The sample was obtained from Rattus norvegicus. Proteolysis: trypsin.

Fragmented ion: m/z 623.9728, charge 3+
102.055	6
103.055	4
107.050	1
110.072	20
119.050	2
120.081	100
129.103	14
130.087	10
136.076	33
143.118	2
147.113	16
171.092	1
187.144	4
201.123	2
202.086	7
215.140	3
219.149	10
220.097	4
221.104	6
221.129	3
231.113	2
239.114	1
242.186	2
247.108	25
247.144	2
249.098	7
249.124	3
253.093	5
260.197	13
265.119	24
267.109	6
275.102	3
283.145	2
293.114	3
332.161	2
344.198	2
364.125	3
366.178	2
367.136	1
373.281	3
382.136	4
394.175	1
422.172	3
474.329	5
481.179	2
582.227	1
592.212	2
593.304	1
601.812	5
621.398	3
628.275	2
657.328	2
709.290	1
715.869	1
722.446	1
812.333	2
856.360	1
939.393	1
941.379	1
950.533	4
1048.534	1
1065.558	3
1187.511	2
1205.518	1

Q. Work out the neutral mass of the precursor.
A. From (m/z − 1.00728) × 3 we get 1868.897 Da.

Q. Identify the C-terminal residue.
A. K, lysine.

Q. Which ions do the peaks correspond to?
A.
147.113 y1 +K
260.197 y2 +L
373.281 y3 +I
187.144 y3²⁺
474.329 y4 +T
621.398 y5 +F
722.446 y6 +T
950.533 y9 +GGN
1065.558 y10 +D
601.812 y11²⁺ +H
715.869 y13²⁺ +VE
293.114 b2 +EY
129.103 y1-H2O
130.087 y1-NH3
242.186 y2-H2O
1048.534 y10-NH3
593.304 y11-NH3²⁺
657.328 y12-H2O²⁺
275.102 b2-H2O
422.172 b3-H2O
394.175 b6-H2O²⁺
102.055 a1
265.119 a2
215.140 internal TI
219.149 internal FV-CO
221.129 internal TF-CO
231.113 internal TF-H2O
239.114 internal EH-CO
247.144 internal FV
249.098 internal EH-H2O
249.124 internal TF
253.093 internal HD
267.109 internal EH
364.125 internal EHD-H2O
366.178 internal VEH
367.136 internal HDGG
382.136 internal EHD
110.072 immonium H
120.081 immonium F
136.076 immonium Y

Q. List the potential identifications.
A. EYFVEHDGGNTFTILK
Confidence: 0.99
Next best: none found

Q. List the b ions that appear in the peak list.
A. b2.

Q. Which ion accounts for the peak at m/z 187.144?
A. m/z 187.144 is identified as y3²⁺, representing the last 3 residues (ILK), charge 2+.